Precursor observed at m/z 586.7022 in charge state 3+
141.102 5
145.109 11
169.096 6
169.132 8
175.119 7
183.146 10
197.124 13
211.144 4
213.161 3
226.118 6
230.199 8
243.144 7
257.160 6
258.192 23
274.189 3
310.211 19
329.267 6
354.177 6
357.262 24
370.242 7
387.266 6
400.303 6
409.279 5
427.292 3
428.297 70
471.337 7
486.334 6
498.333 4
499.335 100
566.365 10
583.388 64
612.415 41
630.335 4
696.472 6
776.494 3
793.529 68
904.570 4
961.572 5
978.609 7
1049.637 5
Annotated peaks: 499.335 [b4+], 428.297 [b3+], 793.529 [y7+], 583.388 [y5+], 612.415 [b5+], 357.262 [b2+], 258.192 [b1+], 310.211 [internal-IPV], 145.109 [cleaved tag], 566.365 [y5-NH3+], 183.146 [internal-LP-CO], 230.199 [a1+], 370.242 [y3-NH3+], 471.337 [a4+], 978.609 [y9+], 175.119 [y1+], 486.334 [y4+], 696.472 [y6+], 169.096 [internal-PA], 226.118 [internal-QP], 400.303 [a3+], 387.266 [y3+], 257.160 [y2-NH3+], 354.177 [internal-PAGQ], 329.267 [a2+], 409.279 [internal-PVLV], 961.572 [y9-NH3+], 141.102 [internal-PA-CO], 1049.637 [y10+], 904.570 [y8-NH3+], 211.144 [internal-LP], 274.189 [y2+], 776.494 [y7-NH3+]
Peptide call: [+144.1021]-LVAALPAGQPIPVLVR
Confidence in the match: confident, 99%
Modified residues: an iTRAQ 4-plex tag on the N-terminus | Matched intensity: 93% | Backbone bonds with an ion: 14 of 15 | Source protein: Probable periplasmic serine endoprotease DegP-like (DN052_01380, A0A2W1KRC0) | Residues: 446-461 | Protein's organism: Acidithiobacillus ferrooxidans | Residues the ladder does not order: G8-Q9

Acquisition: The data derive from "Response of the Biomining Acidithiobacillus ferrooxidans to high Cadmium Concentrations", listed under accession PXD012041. The sample derives from Acidithiobacillus ferrooxidans ATCC 53993. Experimental condition: strain: ATCC 53993; material: cells; itraq mix: control (114), adapted to 100 mM CdSO4 (115), 60 min shock in 75 mM CdSO4 (116). The digesting enzyme was trypsin. Instrument for these spectra: TripleTOF 5600.